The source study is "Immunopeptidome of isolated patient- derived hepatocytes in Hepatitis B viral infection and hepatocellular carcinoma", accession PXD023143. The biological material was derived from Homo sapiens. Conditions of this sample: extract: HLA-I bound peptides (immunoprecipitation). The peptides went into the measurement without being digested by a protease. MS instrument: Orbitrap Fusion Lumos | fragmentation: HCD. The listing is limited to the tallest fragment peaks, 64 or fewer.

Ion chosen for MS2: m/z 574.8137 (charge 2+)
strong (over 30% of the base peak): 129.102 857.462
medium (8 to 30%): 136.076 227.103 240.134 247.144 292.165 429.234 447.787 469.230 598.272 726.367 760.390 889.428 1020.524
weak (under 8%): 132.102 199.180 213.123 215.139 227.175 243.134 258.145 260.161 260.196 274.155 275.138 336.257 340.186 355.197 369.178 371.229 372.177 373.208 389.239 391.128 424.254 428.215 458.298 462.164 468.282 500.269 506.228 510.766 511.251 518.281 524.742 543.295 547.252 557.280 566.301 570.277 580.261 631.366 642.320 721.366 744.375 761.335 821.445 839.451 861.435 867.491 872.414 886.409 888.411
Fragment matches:
132.102,y1 +L
260.196,y2 +K
389.239,y3 +E
518.281,y4 +E
631.366,y5 +I
857.462,y7 +PE
429.234,y7++
1020.524,y8 +Y
510.766,y8++
292.165,b2 +KY
760.390,b6
889.428,b7 +E
371.229,y3-H2O
500.269,y4-H2O
839.451,y7-H2O
274.155,b2-H2O
275.138,b2-NH3
861.435,a7
566.301,precursor-NH3++
215.139,int EI-CO
227.103,int PE
240.134,int EK-H2O
243.134,int EI
258.145,int EK
340.186,int PEI
372.177,int EIE
469.230,int PEIE
598.272,int PEIEE
726.367,int PEIEEK
136.076,imm Y
Match: KYPEIEEKL (confidence 99%)
Mods: none
Elemental formula: C53H85N11O17
Monoisotopic mass: 1147.6125 Da
Matched intensity: 61%
Organism: Homo sapiens